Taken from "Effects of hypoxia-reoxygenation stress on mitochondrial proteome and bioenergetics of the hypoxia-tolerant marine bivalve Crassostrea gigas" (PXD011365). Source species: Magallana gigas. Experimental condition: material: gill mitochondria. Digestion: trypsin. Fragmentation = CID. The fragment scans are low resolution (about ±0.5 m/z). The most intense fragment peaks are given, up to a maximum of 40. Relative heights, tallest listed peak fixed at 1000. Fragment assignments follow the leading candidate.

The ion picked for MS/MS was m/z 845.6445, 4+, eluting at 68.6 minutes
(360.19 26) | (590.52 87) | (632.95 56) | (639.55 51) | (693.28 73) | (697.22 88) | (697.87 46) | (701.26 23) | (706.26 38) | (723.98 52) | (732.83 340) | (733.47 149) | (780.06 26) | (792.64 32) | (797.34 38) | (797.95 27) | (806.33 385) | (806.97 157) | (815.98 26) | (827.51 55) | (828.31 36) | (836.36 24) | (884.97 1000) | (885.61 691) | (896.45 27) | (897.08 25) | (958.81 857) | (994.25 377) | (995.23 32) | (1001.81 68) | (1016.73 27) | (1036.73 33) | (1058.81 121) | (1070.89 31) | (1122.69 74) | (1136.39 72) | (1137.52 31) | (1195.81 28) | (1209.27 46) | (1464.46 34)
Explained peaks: y(17)(2+) = 884.97; y(18)(2+) = 958.81; b(15)(2+) = 806.33; y(19)(2+) = 994.25; b(14)(2+) = 732.83; y(20)(2+) = 1058.81; b(13)(2+) = 697.22; y(17)(3+) = 590.52; y(22)(2+) = 1122.69; b(6) = 693.28; b(10) = 1136.39; b(14) = 1464.46; b(10) iso1 = 1137.52; y(26)(3+) = 896.45; b(7) = 780.06; b(3)-H2O = 360.19; y(16)(2+) = 836.36
Leading candidate: YTLPSMSQDIGAEAFPSGDYEVTGTVTDKDGK, 90%
Mass error: +1.2 ppm; Matched intensity: 67%; Observed mass: 3378.549 Da; Residues the ladder does not order: Y1-M6, Q8-I10, G11-A12, S17-K32